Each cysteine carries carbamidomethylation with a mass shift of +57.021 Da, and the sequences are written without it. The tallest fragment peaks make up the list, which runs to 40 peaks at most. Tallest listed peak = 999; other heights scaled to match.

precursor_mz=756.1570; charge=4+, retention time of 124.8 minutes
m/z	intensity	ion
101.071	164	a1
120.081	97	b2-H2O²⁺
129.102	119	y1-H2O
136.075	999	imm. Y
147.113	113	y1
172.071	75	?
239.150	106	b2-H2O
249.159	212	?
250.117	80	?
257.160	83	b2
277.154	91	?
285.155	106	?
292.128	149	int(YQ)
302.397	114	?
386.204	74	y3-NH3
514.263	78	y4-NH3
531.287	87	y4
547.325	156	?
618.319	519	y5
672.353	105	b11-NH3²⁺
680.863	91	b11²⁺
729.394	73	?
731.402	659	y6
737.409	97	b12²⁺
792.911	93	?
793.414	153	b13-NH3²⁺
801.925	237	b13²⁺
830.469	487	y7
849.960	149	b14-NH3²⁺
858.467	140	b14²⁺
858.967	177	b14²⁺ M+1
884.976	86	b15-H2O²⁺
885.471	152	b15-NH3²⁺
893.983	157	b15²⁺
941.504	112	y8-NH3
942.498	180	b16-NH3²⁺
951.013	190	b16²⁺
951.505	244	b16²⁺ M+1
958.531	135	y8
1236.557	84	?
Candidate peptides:
1. QKHPEKEIEQLIELANYQVLSQQQK (0.99)
Modified residues: none
Calculated monoisotopic mass: 3020.5931 Da
Share of listed intensity explained: 85%
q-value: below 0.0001
Order not fixed by the main ion series: Q1-K2, H3-L11

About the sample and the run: The study covers Mus musculus and Rattus norvegicus. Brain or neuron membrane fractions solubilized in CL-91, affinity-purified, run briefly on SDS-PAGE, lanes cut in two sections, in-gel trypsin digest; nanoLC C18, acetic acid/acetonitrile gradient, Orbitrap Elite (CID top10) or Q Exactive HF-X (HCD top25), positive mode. Sample conditions: material: brain membrane fraction; treatment: none (input membranes); method: Q Exactive HF-X, HCD top25. The digestion used trypsin. The fragmentation method was HCD.